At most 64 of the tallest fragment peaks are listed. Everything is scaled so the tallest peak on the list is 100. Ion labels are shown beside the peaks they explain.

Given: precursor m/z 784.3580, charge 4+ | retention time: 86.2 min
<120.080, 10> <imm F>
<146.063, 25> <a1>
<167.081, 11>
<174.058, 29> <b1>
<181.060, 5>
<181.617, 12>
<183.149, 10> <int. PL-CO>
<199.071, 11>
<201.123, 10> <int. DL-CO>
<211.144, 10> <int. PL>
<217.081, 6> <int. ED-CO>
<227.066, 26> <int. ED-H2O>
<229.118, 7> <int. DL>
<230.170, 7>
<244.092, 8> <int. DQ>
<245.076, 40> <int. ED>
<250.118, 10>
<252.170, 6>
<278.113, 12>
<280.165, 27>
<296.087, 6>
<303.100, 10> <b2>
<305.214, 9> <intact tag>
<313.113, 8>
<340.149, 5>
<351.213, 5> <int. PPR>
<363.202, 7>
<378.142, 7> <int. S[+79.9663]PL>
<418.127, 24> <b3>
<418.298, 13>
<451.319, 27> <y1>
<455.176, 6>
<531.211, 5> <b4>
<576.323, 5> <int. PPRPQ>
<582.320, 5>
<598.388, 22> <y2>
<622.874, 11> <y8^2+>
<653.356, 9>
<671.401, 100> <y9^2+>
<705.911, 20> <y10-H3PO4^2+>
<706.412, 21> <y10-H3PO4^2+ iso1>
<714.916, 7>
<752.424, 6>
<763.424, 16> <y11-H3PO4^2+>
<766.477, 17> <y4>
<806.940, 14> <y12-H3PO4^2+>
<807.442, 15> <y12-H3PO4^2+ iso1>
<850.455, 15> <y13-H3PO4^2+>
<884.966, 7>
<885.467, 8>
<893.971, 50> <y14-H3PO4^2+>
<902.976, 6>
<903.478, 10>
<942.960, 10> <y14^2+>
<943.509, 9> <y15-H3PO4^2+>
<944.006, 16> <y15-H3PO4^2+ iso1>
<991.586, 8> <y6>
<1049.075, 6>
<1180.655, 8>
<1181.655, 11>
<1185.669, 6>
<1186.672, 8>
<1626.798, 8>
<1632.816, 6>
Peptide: [+42.0106]-MEDLDQS[+79.9663]PLVSSSDS[+79.9663]PPRPQPAFK[+304.2071] (98%)
Error: -0.4 ppm; Matched intensity: 71%; Protein: Reticulon-4 (RTN4, Q9NQC3); Taxon: Homo sapiens; Measured neutral mass: 3133.403 Da; Residues whose order the peaks leave open: D5-V10, S11-S15, P17-R18, P19-Q20, P21-A22

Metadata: Source species: Homo sapiens. Experimental condition: strain: RPE1; material: cells; tmt mix: wild type and Cdh1 mutant, barasertib and untreated. Cleaved with trypsin. Instrument used: Orbitrap Eclipse. Fragmentation used: HCD.